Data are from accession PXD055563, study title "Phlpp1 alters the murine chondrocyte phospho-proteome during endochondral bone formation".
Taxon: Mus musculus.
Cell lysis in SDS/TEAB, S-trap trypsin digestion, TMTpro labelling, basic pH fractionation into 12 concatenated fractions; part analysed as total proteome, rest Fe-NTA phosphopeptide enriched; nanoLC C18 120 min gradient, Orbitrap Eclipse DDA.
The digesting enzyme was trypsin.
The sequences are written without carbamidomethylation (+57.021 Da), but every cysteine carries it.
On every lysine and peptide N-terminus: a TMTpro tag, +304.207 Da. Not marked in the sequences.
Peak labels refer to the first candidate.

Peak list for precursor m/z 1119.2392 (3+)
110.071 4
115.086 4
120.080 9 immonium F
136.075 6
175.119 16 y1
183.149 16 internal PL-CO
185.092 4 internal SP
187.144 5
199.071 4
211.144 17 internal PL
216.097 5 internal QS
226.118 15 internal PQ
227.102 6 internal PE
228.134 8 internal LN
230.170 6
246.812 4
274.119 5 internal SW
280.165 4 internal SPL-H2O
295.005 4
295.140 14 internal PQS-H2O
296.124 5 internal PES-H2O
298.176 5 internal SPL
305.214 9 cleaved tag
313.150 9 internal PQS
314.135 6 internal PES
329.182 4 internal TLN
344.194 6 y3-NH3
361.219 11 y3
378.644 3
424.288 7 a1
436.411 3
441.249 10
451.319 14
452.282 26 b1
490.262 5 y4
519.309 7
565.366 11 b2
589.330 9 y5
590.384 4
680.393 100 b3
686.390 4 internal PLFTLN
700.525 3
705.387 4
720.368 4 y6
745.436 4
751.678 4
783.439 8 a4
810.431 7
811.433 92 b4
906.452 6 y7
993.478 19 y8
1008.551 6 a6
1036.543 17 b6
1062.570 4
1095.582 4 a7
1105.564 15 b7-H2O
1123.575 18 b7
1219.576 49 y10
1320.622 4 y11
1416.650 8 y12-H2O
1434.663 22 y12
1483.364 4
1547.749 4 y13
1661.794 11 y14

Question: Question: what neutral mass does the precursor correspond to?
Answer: M = (m/z − 1.00728) × 3 = 3354.696 Da.

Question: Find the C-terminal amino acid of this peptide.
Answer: Arginine, R.

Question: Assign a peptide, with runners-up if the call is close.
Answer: FLDMPQSPLFTLNLNTPESWMVESVR
Probability correct: 0.99